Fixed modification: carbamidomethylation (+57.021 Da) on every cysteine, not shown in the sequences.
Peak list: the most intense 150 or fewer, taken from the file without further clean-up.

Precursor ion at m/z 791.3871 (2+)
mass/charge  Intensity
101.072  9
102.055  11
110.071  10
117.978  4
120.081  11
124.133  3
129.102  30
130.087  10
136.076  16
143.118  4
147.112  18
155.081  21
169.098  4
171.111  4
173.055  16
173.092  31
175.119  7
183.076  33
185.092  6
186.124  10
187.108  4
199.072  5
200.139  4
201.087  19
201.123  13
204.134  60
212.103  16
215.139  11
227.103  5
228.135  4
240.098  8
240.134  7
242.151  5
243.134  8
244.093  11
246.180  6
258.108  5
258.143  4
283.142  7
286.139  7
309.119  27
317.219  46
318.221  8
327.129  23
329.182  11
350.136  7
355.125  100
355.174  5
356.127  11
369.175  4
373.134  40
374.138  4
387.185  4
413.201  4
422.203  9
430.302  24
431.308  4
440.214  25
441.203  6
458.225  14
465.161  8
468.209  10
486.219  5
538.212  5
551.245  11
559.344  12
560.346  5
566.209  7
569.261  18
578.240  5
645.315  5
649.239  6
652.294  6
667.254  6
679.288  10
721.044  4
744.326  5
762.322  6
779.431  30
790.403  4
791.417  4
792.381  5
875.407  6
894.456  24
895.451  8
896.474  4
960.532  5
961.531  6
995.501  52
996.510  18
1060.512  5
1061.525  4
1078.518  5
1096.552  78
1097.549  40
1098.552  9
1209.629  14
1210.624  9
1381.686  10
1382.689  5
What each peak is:
b4-H2O 355.125
y10 1096.552
y2 204.134
y9 995.501
y3 317.219
y10 isotope 1097.549
b4 373.134
b2-H2O 183.076
a2 173.092
y7 779.431
y1-H2O 129.102
y8 894.456
y4 430.302
b2 201.087
b6-H2O 569.261
y9 isotope 996.510
y1 147.112
int GN(+0.98) 173.055
imm(Y) 136.076
y11 1209.629
a5 458.225
y5 559.344
b4-H2O isotope 356.127
int IT 215.139
int AGN(+0.98) 244.093
a1 102.055
b5-H2O 468.209
y13 1381.686
y1-NH3 130.087
y2-H2O 186.124
y10 2nd isotope 1098.552
y11 isotope 1210.624
b3-H2O 240.098
int EI 243.134
y8 isotope 895.451
y3 isotope 318.221
int DGYE 465.161
int GN(+0.98)I 286.139
int GYE 350.136
b3 258.108
b5 486.219
y13 isotope 1382.689
y5 isotope 560.346
int LG 171.111
b4 isotope 374.138
int LG-CO 143.118
y4 isotope 431.308
int GN(+0.98)IT 387.185
y2-NH3 187.108
Sequences that fit:
* EAGN(+0.98)ITTDGYEILGK, 0.99
PTMs: deamidation on N4
Elemental formula: C68H108N16O27
Calculated mass: 1580.7570 Da
Mass error: +1.7 ppm
Bonds covered: 12 of 14
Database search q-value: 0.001
Source protein: Collagen alpha-1(XII) chain (Col12a1, Q60847)
Protein's organism: Mus musculus
Measured neutral mass: 1580.760 Da
Residues whose order the peaks leave open: E1-A2, G9-Y10

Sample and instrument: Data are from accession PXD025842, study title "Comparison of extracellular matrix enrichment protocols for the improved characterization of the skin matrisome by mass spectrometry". The sample was prepared from Mus musculus. Experimental condition: material: back skin; extract: enzymatic decellularization (phospholipase A2). Enzyme: trypsin. Source instrument: Q Exactive HF.